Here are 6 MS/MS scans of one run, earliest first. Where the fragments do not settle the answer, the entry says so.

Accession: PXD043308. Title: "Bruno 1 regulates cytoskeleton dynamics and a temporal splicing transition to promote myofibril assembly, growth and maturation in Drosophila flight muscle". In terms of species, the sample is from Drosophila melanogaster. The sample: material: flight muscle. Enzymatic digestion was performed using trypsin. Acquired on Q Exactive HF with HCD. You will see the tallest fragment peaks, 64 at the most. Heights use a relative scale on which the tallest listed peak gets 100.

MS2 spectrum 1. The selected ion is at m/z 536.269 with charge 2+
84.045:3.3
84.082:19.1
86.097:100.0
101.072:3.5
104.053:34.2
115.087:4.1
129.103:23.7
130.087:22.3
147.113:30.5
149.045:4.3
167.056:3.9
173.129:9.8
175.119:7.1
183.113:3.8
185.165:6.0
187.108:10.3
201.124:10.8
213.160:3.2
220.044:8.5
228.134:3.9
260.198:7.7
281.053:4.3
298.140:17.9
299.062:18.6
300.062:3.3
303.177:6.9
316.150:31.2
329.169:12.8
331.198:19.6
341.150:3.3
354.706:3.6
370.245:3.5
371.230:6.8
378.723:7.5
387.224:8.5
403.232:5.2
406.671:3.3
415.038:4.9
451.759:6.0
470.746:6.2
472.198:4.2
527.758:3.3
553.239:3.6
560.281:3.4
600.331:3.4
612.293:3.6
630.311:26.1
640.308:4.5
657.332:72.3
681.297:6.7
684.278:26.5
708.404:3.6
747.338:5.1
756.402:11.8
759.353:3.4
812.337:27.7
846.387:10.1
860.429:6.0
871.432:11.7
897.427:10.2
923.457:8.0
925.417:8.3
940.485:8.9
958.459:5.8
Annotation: y1 (175.119); y2 (303.177); y4 (560.281); y5 (657.332); y5^2 (329.169); y6 (756.402); y7 (871.432); y8 (958.459); b2 (201.124); b3 (316.150); b8 (897.427); y5-17 (640.308); b2-18 (183.113); b3-18 (298.140); a2 (173.129); precursor-17^2 (527.758); imm E-18 (84.045); imm L/I (86.097); imm Q (101.072)
Interpretation: LSDVPQEQR (90%)
PTMs: none
Organism: Drosophila melanogaster
Observed mass: 1070.523 Da

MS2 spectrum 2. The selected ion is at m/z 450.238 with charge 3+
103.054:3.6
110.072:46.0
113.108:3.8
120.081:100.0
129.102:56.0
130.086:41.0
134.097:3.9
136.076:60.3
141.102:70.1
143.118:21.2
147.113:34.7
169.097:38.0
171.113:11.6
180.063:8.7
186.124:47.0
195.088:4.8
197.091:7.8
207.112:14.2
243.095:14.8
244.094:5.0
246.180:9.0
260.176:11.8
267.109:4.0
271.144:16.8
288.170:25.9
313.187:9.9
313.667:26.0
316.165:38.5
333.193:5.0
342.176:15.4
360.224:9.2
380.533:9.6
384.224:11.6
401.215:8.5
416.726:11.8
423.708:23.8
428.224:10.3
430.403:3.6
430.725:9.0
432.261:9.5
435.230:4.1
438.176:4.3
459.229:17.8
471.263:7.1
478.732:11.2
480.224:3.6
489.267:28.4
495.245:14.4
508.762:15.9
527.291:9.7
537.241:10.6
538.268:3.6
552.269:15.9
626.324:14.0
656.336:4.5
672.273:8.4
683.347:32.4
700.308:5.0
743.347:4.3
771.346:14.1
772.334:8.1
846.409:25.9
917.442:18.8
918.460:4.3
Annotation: y1 (147.113); y2 (246.180); y3 (360.224); y4 (489.267); y5 (626.324); y5^2 (313.667); y6 (683.347); y6^2 (342.176); y7 (846.409); y7^2 (423.708); y8 (917.442); y8^2 (459.229); y9^2 (508.762); y10^3 (401.215); b2 (333.193); b3 (432.261); b7^2 (430.725); b8^2 (495.245); b9^2 (552.269); y1-18 (129.102); y1-17 (130.086); b2-17 (316.165); VA-28 internal (143.118); VA internal (171.113); GH internal (195.088); EN internal (244.094); HE internal (267.109); GHEN internal (438.176); imm H (110.072); imm F (120.081); imm Y (136.076)
Interpretation: FK[Carbamidomethyl]VAYGHENVK (65%); or [Carbamidomethyl]-FKVAYGHENVK (5%); or something else (30%)
Observed mass: 1347.692 Da

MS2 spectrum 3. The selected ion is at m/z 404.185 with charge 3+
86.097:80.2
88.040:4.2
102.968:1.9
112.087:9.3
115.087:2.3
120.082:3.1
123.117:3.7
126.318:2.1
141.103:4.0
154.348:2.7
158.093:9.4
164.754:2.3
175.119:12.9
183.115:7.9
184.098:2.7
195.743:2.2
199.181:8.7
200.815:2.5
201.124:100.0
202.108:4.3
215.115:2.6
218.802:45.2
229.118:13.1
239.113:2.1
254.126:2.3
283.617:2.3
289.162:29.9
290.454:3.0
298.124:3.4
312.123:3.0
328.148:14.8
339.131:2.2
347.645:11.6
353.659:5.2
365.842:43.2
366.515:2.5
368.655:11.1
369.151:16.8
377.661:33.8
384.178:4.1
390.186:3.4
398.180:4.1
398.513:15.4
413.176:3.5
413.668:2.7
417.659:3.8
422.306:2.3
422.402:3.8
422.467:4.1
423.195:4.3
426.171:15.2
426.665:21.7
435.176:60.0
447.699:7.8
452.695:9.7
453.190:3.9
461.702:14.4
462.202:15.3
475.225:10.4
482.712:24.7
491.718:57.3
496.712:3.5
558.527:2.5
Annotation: y1 (175.119); y3 (289.162); y7^2 (377.661); y8^2 (435.176); y8^3 (290.454); y9^2 (491.718); y9^3 (328.148); y10^3 (365.842); b2 (229.118); y1-17 (158.093); y2-17 (215.115); y7-18^2 (368.655); y7-17^2 (369.151); y8-18^2 (426.171); y8-17^2 (426.665); y9-18^2 (482.712); a1 (88.040); a2 (201.124); precursor-18^3 (398.180); precursor-17^3 (398.513); imm L/I (86.097); imm R-17 (112.087)
Interpretation: DLLDQIGEGGR and a calcium ion in place of two protons (+37.947 Da), position not fixed by the fragments (80%); or something else (20%)
Observed mass: 1209.533 Da

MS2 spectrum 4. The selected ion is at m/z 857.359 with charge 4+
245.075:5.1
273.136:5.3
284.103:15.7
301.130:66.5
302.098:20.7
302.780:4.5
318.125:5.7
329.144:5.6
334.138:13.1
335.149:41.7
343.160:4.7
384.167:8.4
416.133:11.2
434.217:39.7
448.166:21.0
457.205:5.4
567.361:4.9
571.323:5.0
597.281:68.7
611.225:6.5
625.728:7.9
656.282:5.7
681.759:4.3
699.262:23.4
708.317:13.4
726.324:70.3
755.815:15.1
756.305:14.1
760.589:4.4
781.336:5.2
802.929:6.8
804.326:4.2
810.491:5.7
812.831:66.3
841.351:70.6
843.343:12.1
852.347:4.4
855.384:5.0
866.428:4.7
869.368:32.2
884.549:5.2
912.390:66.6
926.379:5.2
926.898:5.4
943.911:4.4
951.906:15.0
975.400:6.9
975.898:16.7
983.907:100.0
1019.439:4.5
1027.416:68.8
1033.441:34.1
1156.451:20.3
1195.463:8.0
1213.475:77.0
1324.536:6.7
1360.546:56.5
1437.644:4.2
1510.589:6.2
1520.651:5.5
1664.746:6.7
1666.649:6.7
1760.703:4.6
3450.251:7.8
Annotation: y2 (335.149); y3 (434.217); y4 (597.281); y5 (726.324); y6 (841.351); y7 (912.390); y8 (1027.416); y9 (1156.451); y10 (1213.475); y11 (1360.546); b2 (301.130); b3 (448.166); b4 (611.225); b10^2 (625.728); b11^2 (699.262); b12 (1510.589); b12^2 (755.815); b13^2 (812.831); b14^2 (869.368); b15^2 (926.379); b16^2 (983.907); b16^3 (656.282); b17^2 (1033.441); y2-17 (318.125); y5-18 (708.317); y10-18 (1195.463); b3-64 (384.167); b13-17^2 (804.326); b16-17^2 (975.400); a2 (273.136); ED internal (245.075); EGD internal (302.098); NDV internal (329.144); FGE internal (334.138); IND internal (343.160); NIND internal (457.205); b16-17^2 M+1 (975.898)
Interpretation: YHM[Oxidation]YSEGDNHFLNINDVFGEDADEYVC[Carbamidomethyl]R as its M+1 isotope (99%)
PTMs: oxidation on M3 and carbamidomethylation on C27
Organism: Drosophila melanogaster
Observed mass: 3425.407 Da (M+1 peak)

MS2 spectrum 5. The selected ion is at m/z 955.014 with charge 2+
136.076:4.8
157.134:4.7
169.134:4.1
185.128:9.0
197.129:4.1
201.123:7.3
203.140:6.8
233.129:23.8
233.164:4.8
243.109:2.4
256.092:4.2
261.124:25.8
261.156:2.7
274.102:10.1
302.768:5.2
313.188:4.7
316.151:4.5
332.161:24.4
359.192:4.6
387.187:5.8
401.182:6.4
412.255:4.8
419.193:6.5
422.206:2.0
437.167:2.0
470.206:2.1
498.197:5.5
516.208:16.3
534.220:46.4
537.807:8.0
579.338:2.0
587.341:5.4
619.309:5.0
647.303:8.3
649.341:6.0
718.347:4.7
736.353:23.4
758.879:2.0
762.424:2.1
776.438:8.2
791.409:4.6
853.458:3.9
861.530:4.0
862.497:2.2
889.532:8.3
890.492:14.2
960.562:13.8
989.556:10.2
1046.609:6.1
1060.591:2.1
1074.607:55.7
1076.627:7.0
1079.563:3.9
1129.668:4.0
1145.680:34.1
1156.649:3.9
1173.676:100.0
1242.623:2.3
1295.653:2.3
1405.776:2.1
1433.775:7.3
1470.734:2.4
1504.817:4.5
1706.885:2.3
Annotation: y2 (203.140); y7 (736.353); b2 (185.128); b5 (412.255); b8 (776.438); b9 (889.532); b10 (960.562); b11 (1074.607); b11^2 (537.807); b12 (1173.676); b12^2 (587.341); b14 (1433.775); b15 (1504.817); b17 (1706.885); y4-18 (387.187); y7-18 (718.347); b12-17 (1156.649); a2 (157.134); a9 (861.530); a11 (1046.609); a12 (1145.680); VP-28 internal (169.134); VP internal (197.129); PY-28 internal (233.129); ASD-18 internal (256.092); PY internal (261.124); ASD internal (274.102); SDL internal (316.151); PYA internal (332.161); PYAS internal (419.193); YASD internal (437.167); PYASD internal (534.220); PYASDL internal (647.303); imm Y (136.076)
Interpretation: LAVGAIGH[Carbamidomethyl]LANVPYASDLA (70%); or something else (30%)
Observed mass: 1908.013 Da

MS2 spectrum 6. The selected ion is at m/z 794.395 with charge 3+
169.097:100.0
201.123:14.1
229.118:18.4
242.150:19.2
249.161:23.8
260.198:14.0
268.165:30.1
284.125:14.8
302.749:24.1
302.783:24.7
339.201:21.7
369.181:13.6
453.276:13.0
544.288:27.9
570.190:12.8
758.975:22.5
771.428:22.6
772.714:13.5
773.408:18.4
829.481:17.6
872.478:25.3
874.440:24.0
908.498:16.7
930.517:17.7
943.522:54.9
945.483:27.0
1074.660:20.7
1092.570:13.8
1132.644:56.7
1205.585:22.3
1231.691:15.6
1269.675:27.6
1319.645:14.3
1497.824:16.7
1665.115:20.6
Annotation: y4 (544.288); y7 (773.408); y8 (874.440); y9 (945.483); y11 (1205.585)
Interpretation: ADIWSFGITAIEMATGTAPYHK as its M+1 isotope (60%); or something else (40%)
Observed mass: 2380.163 Da (M+1 peak)